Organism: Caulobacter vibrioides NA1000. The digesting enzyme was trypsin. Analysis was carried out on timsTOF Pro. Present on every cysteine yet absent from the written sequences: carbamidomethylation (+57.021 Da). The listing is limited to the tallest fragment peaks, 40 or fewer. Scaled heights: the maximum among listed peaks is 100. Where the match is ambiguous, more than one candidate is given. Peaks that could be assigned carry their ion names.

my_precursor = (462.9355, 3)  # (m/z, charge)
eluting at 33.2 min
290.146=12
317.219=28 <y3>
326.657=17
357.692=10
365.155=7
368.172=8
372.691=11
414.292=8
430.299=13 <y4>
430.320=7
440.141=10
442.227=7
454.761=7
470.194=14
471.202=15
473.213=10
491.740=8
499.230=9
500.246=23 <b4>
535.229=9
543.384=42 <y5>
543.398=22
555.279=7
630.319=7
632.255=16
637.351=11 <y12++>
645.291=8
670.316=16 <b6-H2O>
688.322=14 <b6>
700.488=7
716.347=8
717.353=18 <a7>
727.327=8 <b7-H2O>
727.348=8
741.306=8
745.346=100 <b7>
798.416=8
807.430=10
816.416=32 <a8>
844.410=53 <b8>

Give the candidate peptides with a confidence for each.
LDRDTSGVLLLGK
Confidence: very strong
Also possible: n/a

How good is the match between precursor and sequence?
Calculated m/z: 462.9366; error: -2.3 ppm.